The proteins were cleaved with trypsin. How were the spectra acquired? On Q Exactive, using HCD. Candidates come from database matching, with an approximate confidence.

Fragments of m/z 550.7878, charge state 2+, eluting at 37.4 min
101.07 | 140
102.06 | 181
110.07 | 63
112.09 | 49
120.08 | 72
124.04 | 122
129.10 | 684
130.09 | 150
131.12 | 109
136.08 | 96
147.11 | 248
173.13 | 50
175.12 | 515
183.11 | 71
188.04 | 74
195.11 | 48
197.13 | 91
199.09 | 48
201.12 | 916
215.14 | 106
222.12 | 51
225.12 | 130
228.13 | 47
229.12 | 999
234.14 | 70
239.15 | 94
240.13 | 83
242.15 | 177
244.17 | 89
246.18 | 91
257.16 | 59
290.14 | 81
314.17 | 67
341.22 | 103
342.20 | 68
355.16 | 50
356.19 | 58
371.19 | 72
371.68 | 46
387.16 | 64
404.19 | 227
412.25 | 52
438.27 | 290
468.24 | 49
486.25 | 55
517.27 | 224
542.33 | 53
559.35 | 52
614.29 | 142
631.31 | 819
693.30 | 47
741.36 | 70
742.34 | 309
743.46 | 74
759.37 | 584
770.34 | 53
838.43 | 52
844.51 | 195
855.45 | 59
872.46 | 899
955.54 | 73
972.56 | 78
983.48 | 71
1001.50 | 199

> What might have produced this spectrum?
VELQNLNDR (very strong, 99%)

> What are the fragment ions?
101.07 -> imm. Q; 102.06 -> imm. E; 112.09 -> imm. R-NH3; 175.12 -> y1+; 201.12 -> a2+; 228.13 -> internal-NL; 229.12 -> b2+; 242.15 -> internal-LQ; 290.14 -> y2+; 342.20 -> b3+; 356.19 -> internal-LQN; 371.19 -> y6-H2O++; 371.68 -> y6-NH3++; 387.16 -> y3-NH3+; 404.19 -> y3+; 517.27 -> y4+; 614.29 -> y5-NH3+; 631.31 -> y5+; 741.36 -> y6-H2O+; 742.34 -> y6-NH3+; 759.37 -> y6+; 872.46 -> y7+; 1001.50 -> y8+

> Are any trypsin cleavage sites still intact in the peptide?
No missed cleavages.

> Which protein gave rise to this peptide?
Lamin Dm0 (Lam, P08928), residues 56 to 64.

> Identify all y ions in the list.
y1, y2, y3, y4, y5, y6, y7 and y8.